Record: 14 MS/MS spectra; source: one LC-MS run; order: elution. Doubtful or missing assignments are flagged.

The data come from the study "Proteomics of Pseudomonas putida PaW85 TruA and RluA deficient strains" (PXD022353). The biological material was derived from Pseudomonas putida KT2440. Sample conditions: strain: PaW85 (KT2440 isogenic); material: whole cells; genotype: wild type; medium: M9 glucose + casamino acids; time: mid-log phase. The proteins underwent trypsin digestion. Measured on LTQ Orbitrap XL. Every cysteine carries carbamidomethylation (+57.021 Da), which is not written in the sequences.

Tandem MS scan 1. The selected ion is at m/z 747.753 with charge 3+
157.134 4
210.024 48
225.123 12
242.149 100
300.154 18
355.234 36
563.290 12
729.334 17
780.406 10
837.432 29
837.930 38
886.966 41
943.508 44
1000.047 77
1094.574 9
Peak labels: 225.12 b2-NH3; 242.15 b2; 355.23 b3; 780.41 y14^2+; 837.43 y15^2+; 837.93 y15^2+ M+1; 886.97 y16^2+; 943.51 y17^2+; 1000.05 y18^2+
Peptide call: LQLLVNAYAHRTDEALTLAK as its M+1 isotope
ID confidence: 90%
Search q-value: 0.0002

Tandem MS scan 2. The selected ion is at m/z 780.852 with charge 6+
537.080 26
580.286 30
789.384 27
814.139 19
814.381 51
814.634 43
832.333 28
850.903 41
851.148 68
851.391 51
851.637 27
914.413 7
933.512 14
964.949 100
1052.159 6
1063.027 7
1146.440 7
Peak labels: 832.33 b7; 850.90 y14^2+; 933.51 y8; 964.95 y16^2+; 1146.44 b10
Peptide call: SGHWSNYAENMFTTSSESRDYAVKPMNCPCHVQVFNQGLK as its M+3 isotope
ID confidence: 35%
Not ruled out: SGHWSNYAEN[Deamidated]MFTTSSESRDYAVKPMNCPCHVQVFNQGLK as its M+2 isotope 15%; SGHWSNYAENM[Oxidation]FTTSSESRDFAVKPMNCPCHVQVFNQGLK as its M+3 isotope 10%

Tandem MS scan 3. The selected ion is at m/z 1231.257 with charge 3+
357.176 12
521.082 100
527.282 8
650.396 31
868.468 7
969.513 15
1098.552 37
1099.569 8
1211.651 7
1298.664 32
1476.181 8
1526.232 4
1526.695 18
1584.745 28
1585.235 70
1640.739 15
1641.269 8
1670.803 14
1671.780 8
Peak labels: 357.18 internal LQD; 527.28 b5; 650.40 y6; 868.47 y8; 969.51 y9; 1098.55 y10; 1211.65 y11; 1298.66 y12; 1476.18 y26^2+; 1526.70 y27^2+; 1640.74 y29^2+; 1670.80 y15
Peptide call: AVLQDLTCDSDGKIN[Deamidated]QYVDEQSIETSMPVHAVK
ID confidence: 40%
Not ruled out: AVLQDLTCDSDGKINQ[Deamidated]YVDEQSIETSMPVHAVK 20%; AVLQDLTCDSDGKINQYVDEQ[Deamidated]SIETSMPVHAVK 10%
Same sequence; the site is what is uncertain.

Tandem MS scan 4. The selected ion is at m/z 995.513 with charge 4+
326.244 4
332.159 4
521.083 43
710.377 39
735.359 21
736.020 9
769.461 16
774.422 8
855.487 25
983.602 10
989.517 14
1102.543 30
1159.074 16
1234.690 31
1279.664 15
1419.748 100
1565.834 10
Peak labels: 332.16 internal APY; 710.38 y13^2+; 735.36 b23^3+; 774.42 y7; 989.52 y9; 1102.54 b23^2+; 1159.07 b24^2+; 1279.66 b27^2+; 1419.75 y13
Peptide call: VQGKGDSPAQLTAGQGSHIDAQGLVAAPYAVNTGAITAWR as its M+2 isotope
ID confidence: 60%

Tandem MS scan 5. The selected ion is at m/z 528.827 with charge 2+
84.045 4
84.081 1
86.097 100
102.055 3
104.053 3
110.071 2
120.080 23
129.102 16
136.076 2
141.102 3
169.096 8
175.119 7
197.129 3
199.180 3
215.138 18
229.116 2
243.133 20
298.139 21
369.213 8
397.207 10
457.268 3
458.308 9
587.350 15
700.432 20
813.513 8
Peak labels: 84.05 imm(E-H2O); 86.10 imm(L/I); 102.06 a1; 175.12 y1; 215.14 a2; 243.13 b2; 458.31 y4; 587.35 y5; 700.43 y6; 813.51 y7
Peptide call: ELILELAVR as its M+1 isotope
ID confidence: 99%
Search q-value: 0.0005

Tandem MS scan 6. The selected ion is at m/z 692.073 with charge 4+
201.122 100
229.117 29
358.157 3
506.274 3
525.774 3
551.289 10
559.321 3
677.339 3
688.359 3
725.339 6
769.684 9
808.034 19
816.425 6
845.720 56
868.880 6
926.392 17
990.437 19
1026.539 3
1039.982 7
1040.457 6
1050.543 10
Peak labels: 201.12 a2; 229.12 b2; 358.16 internal LDE; 506.27 y4; 725.34 y12^2+; 769.68 y20^3+; 808.03 y21^3+; 845.72 y22^3+; 868.88 y15^2+; 926.39 y16^2+; 990.44 y17^2+; 1039.98 y18^2+
Peptide call: DILDEVVKDGDDSQRQEAEDMLSR as its M+2 isotope
ID confidence: 90%
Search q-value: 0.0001

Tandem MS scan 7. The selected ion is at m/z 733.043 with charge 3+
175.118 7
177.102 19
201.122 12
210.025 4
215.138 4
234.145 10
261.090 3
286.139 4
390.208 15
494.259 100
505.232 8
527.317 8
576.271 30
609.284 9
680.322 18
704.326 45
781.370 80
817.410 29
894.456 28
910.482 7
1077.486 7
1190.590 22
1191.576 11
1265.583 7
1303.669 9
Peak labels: 177.10 a2; 215.14 internal IT; 234.15 y2; 261.09 internal ME; 286.14 internal N[Deamidated]GL; 494.26 y4; 609.28 y5; 680.32 y6; 781.37 y7; 894.46 y8; 1077.49 b11; 1190.59 b12; 1303.67 b13
Peptide call: GFMEAAGLKN[Deamidated]GLLITADPYSK
ID confidence: 75%

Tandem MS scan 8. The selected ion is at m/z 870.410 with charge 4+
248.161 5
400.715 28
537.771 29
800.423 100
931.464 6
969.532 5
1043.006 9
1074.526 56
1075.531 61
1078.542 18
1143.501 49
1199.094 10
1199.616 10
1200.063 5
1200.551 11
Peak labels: 400.72 y7^2+; 800.42 y7; 931.46 y8; 1078.54 y9; 1143.50 b20^2+
Peptide call: YAGVIYDLDDHHSVYASYTDIFMPQSELAR as its M+2 isotope
ID confidence: 60%

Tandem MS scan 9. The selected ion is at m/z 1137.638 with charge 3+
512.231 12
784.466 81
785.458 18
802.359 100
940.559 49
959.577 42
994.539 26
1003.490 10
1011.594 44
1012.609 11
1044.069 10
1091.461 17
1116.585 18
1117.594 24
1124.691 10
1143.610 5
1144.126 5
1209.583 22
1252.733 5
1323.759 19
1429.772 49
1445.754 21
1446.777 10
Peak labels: 784.47 y7; 940.56 y9; 959.58 b8; 994.54 b19^2+; 1011.59 y10; 1044.07 b20^2+; 1124.69 y11; 1143.61 b22^2+; 1252.73 y12; 1323.76 y13
Peptide call: IVFLHHVLPGPASQSYGLAVAQLAGVPTAVIQR as its M+1 isotope
ID confidence: 90%

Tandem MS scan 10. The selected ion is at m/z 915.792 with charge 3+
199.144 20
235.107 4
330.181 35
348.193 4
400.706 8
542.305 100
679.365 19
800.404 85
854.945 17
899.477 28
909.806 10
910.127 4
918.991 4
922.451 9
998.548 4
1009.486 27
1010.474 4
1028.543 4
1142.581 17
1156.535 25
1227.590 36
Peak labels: 199.14 b2; 400.71 y6^2+; 800.40 y6; 899.48 y7; 998.55 y8
Peptide call: VVLSGGPTGIMQSCMDLVVPYIHDR as its M+1 isotope
ID confidence: 40%
Not ruled out: VVLSGGPTGIM[Oxidation]QACMDLVVPYIHDR as its M+1 isotope 20%
More than one sequence is compatible with the scan.

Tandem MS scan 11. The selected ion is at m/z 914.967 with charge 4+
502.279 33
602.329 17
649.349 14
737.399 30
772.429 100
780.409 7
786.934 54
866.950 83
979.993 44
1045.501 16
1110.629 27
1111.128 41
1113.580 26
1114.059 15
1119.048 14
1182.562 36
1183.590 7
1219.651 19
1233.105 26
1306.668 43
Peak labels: 602.33 y5; 649.35 b6; 737.40 b14^2+; 772.43 y7; 786.93 b15^2+; 866.95 b16^2+; 979.99 b18^2+; 1045.50 b19^2+; 1119.05 b20^2+; 1219.65 y11; 1306.67 y12
Peptide call: HQAQLAADRGAQLLVCPEMFLSGYNIGLAQVER as its M+1 isotope
ID confidence: 90%
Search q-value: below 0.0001

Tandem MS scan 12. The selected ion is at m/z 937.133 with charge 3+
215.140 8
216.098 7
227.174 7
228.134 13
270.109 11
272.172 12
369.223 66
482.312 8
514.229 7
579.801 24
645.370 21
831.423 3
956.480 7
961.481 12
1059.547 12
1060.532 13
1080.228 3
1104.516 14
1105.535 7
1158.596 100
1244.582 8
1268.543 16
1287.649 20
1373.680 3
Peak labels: 215.14 internal TL; 216.10 internal QS; 227.17 b2; 270.11 internal PGD; 272.17 y2; 369.22 y3; 482.31 y4; 514.23 internal PGDML; 579.80 y10^2+; 645.37 y5; 831.42 b7; 1104.52 b10; 1158.60 y10; 1287.65 y11
Peptide call: ILAEFEQSGEW[Oxidation]TLEPGDMLYLPPR as its M+2 isotope
ID confidence: 90%

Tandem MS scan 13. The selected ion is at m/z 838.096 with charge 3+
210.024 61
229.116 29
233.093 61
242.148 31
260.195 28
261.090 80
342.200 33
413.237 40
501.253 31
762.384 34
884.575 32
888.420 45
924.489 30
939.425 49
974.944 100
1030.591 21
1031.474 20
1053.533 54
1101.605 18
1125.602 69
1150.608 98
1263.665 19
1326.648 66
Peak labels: 260.20 y2; 888.42 b9; 924.49 y8; 1053.53 y9; 1326.65 y11
Peptide call: NQDGAFVGVIAICIETGETLYIK as its M+1 isotope
ID confidence: 60%

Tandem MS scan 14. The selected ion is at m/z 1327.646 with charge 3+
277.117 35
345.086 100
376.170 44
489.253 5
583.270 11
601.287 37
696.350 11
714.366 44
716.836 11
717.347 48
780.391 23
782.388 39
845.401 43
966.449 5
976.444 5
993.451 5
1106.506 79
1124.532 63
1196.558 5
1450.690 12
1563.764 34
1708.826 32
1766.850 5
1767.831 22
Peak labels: 376.17 y3; 489.25 y4; 780.39 b7; 966.45 b9; 976.44 y9; 1106.51 b11-H2O; 1124.53 b11; 1450.69 b15; 1563.76 b16
Peptide call: IIGMTTYGESAPASALFEEFGFTLENILGTAEELLED as its M+2 isotope
ID confidence: 55%